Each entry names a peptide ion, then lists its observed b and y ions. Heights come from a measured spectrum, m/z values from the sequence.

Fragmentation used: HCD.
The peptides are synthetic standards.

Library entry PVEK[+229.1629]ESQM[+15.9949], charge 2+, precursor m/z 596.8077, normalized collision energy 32
166.053 | 87 (y(1))
197.128 | 55 (b(2))
294.112 | 26 (y(2))
326.171 | 20 (b(3))
342.218 | 39 (b(4)++)
381.144 | 14 (y(3))
406.739 | 41 (b(5)++)
450.255 | 27 (b(6)++)
514.285 | 55 (b(7)++)
683.429 | 56 (b(4))
812.472 | 83 (b(5))
867.444 | 35 (y(5))
899.504 | 73 (b(6))
996.487 | 100 (y(6))
1027.562 | 42 (b(7))
1095.555 | 24 (y(7))

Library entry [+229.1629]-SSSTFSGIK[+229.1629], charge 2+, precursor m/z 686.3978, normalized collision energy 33
317.202 | 15 (b(1))
376.276 | 100 (y(1))
404.234 | 12 (b(2))
489.360 | 10 (y(2))
491.266 | 29 (b(3))
546.381 | 34 (y(3))
592.314 | 35 (b(4))
633.413 | 49 (y(4))
739.382 | 37 (b(5))
780.482 | 31 (y(5))
826.414 | 16 (b(6))
881.529 | 14 (y(6))
883.436 | 52 (b(7))
996.520 | 69 (b(8))
1055.593 | 33 (y(8))

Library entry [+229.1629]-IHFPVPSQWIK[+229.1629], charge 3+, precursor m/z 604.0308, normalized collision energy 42
240.660 | 12 (b(2)++)
314.194 | 29 (b(3)++)
343.254 | 32 (b(1))
362.721 | 16 (b(4)++)
376.276 | 74 (y(1))
412.255 | 10 (b(5)++)
480.313 | 100 (b(2))
489.360 | 54 (y(2))
494.295 | 2 (y(6)++)
627.382 | 70 (b(3))
675.439 | 31 (y(3))
724.434 | 10 (b(4))
803.498 | 5 (y(4))
823.503 | 13 (b(5))
890.530 | 9 (y(5))
987.582 | 13 (y(6))

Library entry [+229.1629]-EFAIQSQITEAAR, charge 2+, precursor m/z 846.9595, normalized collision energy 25
175.119 | 50 (y(1))
317.193 | 62 (y(3))
359.213 | 100 (b(1))
446.236 | 12 (y(4))
506.281 | 62 (b(2))
547.283 | 25 (y(5))
577.318 | 88 (b(3))
660.367 | 12 (y(6))
690.402 | 88 (b(4))
788.426 | 12 (y(7))
818.461 | 75 (b(5))
875.458 | 62 (y(8))
905.493 | 25 (b(6))
1003.517 | 88 (y(9))
1033.552 | 38 (b(7))
1116.601 | 62 (y(10))
1146.636 | 38 (b(8))
1187.638 | 50 (y(11))
1334.706 | 88 (y(12))
1376.726 | 38 (b(10))
1518.800 | 25 (b(12))

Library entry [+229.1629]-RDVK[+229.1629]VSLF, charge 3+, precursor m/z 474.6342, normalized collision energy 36
166.086 | 90 (y(1))
193.639 | 11 (b(1)++)
251.153 | 53 (b(2)++)
279.170 | 23 (y(2))
300.687 | 7 (b(3)++)
479.316 | 43 (b(4)++)
501.298 | 18 (b(2))
528.850 | 29 (b(5)++)
572.366 | 100 (b(6)++)
600.367 | 19 (b(3))
628.908 | 13 (b(7)++)
921.597 | 16 (y(6))
1036.624 | 12 (y(7))

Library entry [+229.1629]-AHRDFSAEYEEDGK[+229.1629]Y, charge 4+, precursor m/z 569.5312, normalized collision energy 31
182.081 | 23 (y(1))
270.173 | 1 (y(2)++)
298.684 | 1 (y(3)++)
355.201 | 3 (b(4)++)
356.197 | 1 (y(4)++)
381.863 | 2 (b(8)+++)
420.719 | 1 (y(5)++)
438.266 | 1 (b(2))
472.251 | 2 (b(6)++)
479.232 | 1 (b(10)+++)
507.770 | 11 (b(7)++)
539.339 | 13 (y(2))
572.291 | 100 (b(8)++)
596.361 | 28 (y(3))
653.823 | 58 (b(9)++)
698.681 | 40 (b(14)+++)
711.387 | 25 (y(4))
718.344 | 61 (b(10)++)
782.865 | 13 (b(11)++)
783.862 | 4 (y(11)++)
840.430 | 10 (y(5))
1143.574 | 2 (b(8))

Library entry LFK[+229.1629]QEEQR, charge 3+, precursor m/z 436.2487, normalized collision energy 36
175.119 | 30 (y(1))
261.160 | 8 (b(2))
303.178 | 47 (y(2))
309.712 | 3 (b(3)++)
432.220 | 30 (y(3))
523.793 | 100 (y(6)++)
561.263 | 27 (y(4))
597.327 | 55 (y(7)++)
618.418 | 9 (b(3))
689.321 | 26 (y(5))

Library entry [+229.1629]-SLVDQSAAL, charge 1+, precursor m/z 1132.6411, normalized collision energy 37
203.139 | 1 (y(2))
317.202 | 64 (b(1))
430.286 | 77 (b(2))
529.355 | 32 (b(3))
644.382 | 100 (b(4))
772.440 | 26 (b(5))
859.472 | 25 (b(6))
930.509 | 11 (b(7))
1001.547 | 4 (b(8))

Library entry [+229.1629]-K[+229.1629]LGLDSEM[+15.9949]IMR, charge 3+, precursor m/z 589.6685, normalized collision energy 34
175.119 | 50 (y(1))
294.218 | 21 (b(1)++)
306.159 | 4 (y(2))
350.760 | 14 (b(2)++)
379.270 | 17 (b(3)++)
419.243 | 5 (y(3))
435.812 | 13 (b(4)++)
493.326 | 100 (b(5)++)
536.842 | 14 (b(6)++)
566.279 | 4 (y(4))
601.363 | 60 (b(7)++)
674.881 | 30 (b(8)++)
731.423 | 10 (b(9)++)
782.354 | 9 (y(6))
796.943 | 8 (b(10)++)

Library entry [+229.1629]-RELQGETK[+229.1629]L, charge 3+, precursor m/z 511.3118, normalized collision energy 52
132.102 | 21 (y(1))
193.639 | 100 (b(1)++)
258.161 | 72 (b(2)++)
314.703 | 26 (b(3)++)
378.732 | 28 (b(4)++)
386.271 | 81 (b(1))
407.243 | 19 (b(5)++)
471.764 | 37 (b(6)++)
489.360 | 91 (y(2))
515.314 | 40 (b(2))
522.288 | 7 (b(7)++)
590.407 | 51 (y(3))
628.398 | 72 (b(3))
719.450 | 14 (y(4))
756.457 | 19 (b(4))
776.472 | 21 (y(5))
813.478 | 14 (b(5))
942.521 | 19 (b(6))
1043.568 | 21 (b(7))